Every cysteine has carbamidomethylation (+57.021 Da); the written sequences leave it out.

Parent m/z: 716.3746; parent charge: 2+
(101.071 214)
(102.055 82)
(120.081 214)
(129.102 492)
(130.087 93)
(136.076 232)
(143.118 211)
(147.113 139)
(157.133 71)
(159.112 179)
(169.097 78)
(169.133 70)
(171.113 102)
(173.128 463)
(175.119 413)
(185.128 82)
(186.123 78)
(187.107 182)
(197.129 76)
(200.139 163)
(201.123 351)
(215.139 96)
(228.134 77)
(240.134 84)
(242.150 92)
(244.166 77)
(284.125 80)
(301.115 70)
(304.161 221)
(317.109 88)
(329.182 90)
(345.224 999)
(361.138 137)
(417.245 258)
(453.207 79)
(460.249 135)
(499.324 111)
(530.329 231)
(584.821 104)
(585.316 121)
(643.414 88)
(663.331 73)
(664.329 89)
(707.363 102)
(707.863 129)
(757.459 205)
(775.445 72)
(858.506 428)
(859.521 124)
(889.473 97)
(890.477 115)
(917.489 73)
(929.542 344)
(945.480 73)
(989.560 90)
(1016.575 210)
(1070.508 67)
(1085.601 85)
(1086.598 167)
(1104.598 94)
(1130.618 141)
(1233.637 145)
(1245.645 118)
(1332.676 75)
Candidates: {"VSDNSATNLLIER": "99%"}
PTMs: none; Chemical formula: C59H102N18O23; Precursor error: -1.3 ppm; Explained intensity: 35%; Order taken from the database: none
Peaks accounted for: 102.055 [imm E]; 159.112 [a2+]; 169.097 [b2-H2O+]; 175.119 [y1+]; 187.107 [b2+]; 284.125 [b3-H2O+]; 304.161 [y2+]; 317.109 [SDN internal]; 329.182 [TNL internal]; 417.245 [y3+]; 530.329 [y4+]; 643.414 [y5+]; 707.863 [p-NH3++]; 757.459 [y6+]; 858.506 [y7+]; 929.542 [y8+]; 1016.575 [y9+]; 1130.618 [y10+]; 1245.645 [y11+]; 1332.676 [y12+]

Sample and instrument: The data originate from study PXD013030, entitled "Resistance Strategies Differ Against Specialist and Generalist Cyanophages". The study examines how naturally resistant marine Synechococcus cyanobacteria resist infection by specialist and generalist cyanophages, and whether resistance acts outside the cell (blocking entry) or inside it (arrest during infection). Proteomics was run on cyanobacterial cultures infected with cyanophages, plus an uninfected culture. Conditions of this sample: organism: Synechococcus; treatment: cyanophage infection. Proteins were cut into peptides with trypsin. Instrument used: Q Exactive. Fragmentation used: HCD.